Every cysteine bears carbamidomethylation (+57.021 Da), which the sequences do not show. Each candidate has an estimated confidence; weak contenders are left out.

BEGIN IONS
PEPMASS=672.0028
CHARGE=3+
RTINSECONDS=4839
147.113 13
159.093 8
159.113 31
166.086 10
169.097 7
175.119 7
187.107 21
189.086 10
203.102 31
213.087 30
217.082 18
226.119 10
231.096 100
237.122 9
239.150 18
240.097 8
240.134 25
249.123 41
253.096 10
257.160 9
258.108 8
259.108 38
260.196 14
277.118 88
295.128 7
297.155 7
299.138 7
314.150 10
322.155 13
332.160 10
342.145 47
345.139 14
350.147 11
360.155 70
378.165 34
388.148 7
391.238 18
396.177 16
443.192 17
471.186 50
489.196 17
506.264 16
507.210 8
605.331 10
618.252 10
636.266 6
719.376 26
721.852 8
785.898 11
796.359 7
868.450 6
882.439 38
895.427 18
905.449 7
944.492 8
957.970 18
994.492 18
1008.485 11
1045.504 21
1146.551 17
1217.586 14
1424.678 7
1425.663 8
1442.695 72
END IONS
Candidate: VSEQKPQATYYNVDMLK (confidence 0.99)
PTMs: none | Chemical formula: C89H140N22O29S | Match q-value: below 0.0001 | From protein: SH3-containing GRB2-like protein 3-interacting protein 1 (Sgip1, Q8VD37) | Protein positions: 637-653 | Organism: Mus musculus | Precursor neutral mass: 2012.987 Da | Stretches of unproven order: E3-Q4, P6-Q7
Fragment assignments:
| m/z | ion |
|---|---|
| 147.113 | y1 |
| 159.113 | a2 |
| 169.097 | b2-H2O |
| 187.107 | b2 |
| 260.196 | y2 |
| 297.155 | internal-PQA |
| 345.139 | internal-SEQ |
| 391.238 | y3 |
| 506.264 | y4 |
| 605.331 | y5 |
| 719.376 | y6 |
| 721.852 | y12(2+) |
| 785.898 | y13(2+) |
| 868.450 | b8 |
| 882.439 | y7 |
| 905.449 | y15-H2O(2+) |
| 957.970 | y16(2+) |
| 1045.504 | y8 |
| 1146.551 | y9 |
| 1217.586 | y10 |
| 1424.678 | y12-H2O |
| 1425.663 | y12-NH3 |
| 1442.695 | y12 |

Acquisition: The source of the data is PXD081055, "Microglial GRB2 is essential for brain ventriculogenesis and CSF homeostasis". Source organism: Mus musculus. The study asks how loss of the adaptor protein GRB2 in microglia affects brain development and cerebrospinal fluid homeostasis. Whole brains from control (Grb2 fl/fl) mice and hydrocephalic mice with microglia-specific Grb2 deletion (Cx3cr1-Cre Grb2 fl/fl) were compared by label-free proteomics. Recorded for this sample: material: whole brain; genotype: microglia-specific Grb2 knockout (Cx3cr1-Cre Grb2 fl/fl); health: hydrocephalus. Digestion of the proteins employed trypsin. These are HCD spectra acquired on Q Exactive Plus.